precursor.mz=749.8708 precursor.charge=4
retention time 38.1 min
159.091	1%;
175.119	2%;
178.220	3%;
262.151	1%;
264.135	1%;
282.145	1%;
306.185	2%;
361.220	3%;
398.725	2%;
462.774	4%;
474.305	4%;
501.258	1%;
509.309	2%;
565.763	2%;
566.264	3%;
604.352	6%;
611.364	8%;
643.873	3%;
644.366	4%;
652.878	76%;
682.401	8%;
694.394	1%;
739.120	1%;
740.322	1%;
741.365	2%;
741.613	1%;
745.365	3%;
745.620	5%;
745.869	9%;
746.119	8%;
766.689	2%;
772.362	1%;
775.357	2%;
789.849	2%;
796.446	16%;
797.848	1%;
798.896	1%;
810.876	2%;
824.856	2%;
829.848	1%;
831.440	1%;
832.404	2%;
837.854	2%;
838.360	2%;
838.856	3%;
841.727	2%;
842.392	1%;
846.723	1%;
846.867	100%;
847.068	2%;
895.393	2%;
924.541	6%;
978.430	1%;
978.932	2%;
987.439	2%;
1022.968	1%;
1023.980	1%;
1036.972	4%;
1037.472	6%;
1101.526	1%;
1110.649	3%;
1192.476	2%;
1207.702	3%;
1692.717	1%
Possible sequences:
- WTGRPTC[Carbamidomethyl]RDTSC[Carbamidomethyl]VDPPSVKNAHIVSR (prob. 99%)
Modifications: carbamidomethylation on C7 and carbamidomethylation on C12 | Molecular formula: C125H202N42O40S2 | Calculated mass: 2995.4505 Da | Precursor error: +1.2 ppm | Explained intensity: 90% | Backbone bonds with an ion: 14 of 25 | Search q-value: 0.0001
Assignments: W immonium at 159.091; y1 at 175.119; y2 at 262.151; PPS-H2O internal at 264.135; PPS internal at 282.145; y5 2+ at 306.185; y3 at 361.220; y7 2+ at 398.725; y8 2+ at 462.774; y4 at 474.305; b4 at 501.258; PPSVK internal at 509.309; b9 2+ at 565.763; b9 2+ isotope at 566.264; y11 2+ at 604.352; y5 at 611.364; y12-H2O 2+ at 643.873; y12-NH3 2+ at 644.366; y12 2+ at 652.878; y6 at 682.401; p-H2O 4+ at 745.365; p-NH3 4+ at 745.620; p-NH3 4+ isotope at 745.869; p-NH3 4+ 2nd isotope at 746.119; b20 3+ at 772.362; y7 at 796.446; b14-H2O 2+ at 837.854; b14-NH3 2+ at 838.360; b14-NH3 2+ isotope at 838.856; b22 3+ at 841.727; b14 2+ at 846.867; b15 2+ at 895.393; y8 at 924.541; b17-H2O 2+ at 978.430; b17-NH3 2+ at 978.932; b17 2+ at 987.439; b18 2+ at 1036.972; b18 2+ isotope at 1037.472; y10 at 1110.649; y11 at 1207.702; b14 at 1692.717

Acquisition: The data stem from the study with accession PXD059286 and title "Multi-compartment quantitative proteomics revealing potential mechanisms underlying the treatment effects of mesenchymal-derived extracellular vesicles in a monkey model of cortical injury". The sample was taken from Macaca mulatta. Conditions of this sample: material: depleted plasma; health: cortical injury of primary motor cortex; time: 14 days after injury (before second infusion). Digested with trypsin. Fragment spectra were generated by HCD and measured on Orbitrap Fusion Lumos.